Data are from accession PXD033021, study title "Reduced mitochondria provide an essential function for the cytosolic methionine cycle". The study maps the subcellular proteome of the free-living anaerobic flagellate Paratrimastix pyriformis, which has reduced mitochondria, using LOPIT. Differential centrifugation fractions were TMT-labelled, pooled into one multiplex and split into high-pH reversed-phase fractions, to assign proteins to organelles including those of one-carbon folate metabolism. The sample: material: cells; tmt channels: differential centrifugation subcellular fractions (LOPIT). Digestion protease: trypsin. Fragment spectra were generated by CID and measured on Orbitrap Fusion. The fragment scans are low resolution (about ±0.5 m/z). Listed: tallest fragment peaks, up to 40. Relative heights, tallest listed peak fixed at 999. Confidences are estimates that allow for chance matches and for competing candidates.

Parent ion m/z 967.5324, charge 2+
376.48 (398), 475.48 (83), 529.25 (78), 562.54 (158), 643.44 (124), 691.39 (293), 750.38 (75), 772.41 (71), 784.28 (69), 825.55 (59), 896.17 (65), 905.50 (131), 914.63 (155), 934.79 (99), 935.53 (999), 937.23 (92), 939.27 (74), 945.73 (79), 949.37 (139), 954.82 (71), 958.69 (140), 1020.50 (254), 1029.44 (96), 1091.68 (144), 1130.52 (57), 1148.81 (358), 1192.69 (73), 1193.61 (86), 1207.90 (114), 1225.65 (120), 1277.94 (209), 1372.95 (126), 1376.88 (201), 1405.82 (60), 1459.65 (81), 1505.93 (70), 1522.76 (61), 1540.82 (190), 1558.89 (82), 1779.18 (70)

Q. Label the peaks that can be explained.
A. 376.48 -> y1 | 475.48 -> y2 | 562.54 -> y3 | 691.39 -> y4 | 905.50 -> y6 | 1020.50 -> y7 | 1091.68 -> y8 | 1148.81 -> y9 | 1277.94 -> y10 | 1376.88 -> y11 | 1505.93 -> y12 | 914.63 -> b9 | 1029.44 -> b10 | 1372.95 -> b13 | 1459.65 -> b14 | 1558.89 -> b15 | 825.55 -> b8-H2O | 1225.65 -> b12-H2O | 1540.82 -> b15-H2O | 958.69 -> p-H2O 2+

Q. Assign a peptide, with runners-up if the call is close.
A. {"TITLEVEGADTIESVK(+229.16)": "99%"}

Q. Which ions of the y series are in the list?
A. y1, y2, y3, y4, y6, y7, y8, y9, y10, y11 and y12.

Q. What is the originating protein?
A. Ubiquitin-60S ribosomal protein L40 (PAPYR_2168, A0ABQ8UVH7), residues 12 to 27.